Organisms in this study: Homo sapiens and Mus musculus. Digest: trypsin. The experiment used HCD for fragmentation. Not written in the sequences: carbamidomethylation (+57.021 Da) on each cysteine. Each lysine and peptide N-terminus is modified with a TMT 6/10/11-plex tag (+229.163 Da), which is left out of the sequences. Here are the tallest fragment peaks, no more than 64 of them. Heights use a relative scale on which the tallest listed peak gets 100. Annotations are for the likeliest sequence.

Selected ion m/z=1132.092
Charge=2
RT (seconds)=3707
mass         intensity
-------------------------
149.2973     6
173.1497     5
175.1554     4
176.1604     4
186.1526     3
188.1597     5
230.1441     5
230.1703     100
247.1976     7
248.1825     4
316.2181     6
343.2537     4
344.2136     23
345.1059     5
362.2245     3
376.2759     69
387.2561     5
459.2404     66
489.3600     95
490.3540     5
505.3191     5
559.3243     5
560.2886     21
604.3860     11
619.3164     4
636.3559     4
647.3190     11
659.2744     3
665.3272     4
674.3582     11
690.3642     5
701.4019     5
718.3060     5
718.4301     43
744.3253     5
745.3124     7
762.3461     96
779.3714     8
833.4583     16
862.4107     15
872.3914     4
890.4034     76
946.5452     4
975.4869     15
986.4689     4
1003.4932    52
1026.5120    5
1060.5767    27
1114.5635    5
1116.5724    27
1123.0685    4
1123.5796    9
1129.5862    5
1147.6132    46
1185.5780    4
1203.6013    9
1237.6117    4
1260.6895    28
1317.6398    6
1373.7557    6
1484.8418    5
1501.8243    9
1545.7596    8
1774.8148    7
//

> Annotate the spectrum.
- 230.1703: cleaved tag
- 316.2181: a1
- 344.2136: b1
- 345.1059: int. DND
- 376.2759: y1
- 459.2404: b2
- 489.3600: y2
- 560.2886: b3
- 604.3860: y3
- 647.3190: b4
- 701.4019: y4-NH3
- 718.4301: y4
- 744.3253: b5-H2O
- 745.3124: b5-NH3
- 762.3461: b5
- 833.4583: y5
- 862.4107: a6
- 872.3914: b6-H2O
- 890.4034: b6
- 946.5452: y6
- 975.4869: a7
- 986.4689: b7-NH3
- 1003.4932: b7
- 1060.5767: y8
- 1116.5724: b8
- 1123.5796: precursor-NH3^2
- 1147.6132: y9
- 1203.6013: b9
- 1260.6895: y10
- 1317.6398: b11
- 1501.8243: y12
- 1545.7596: b13
- 1774.8148: b15

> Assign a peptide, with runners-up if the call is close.
NDTSDQIISGGIDNDIK
Posterior probability: 0.99

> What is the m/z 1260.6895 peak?
Ion: y10. m/z: 1260.6895. Corresponds to the last 10 residues (ISGGIDNDIK), charge 1+.

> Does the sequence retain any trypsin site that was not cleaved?
The peptide contains none.

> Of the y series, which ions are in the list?
y1, y2, y3, y4, y5, y6, y8, y9, y10 and y12.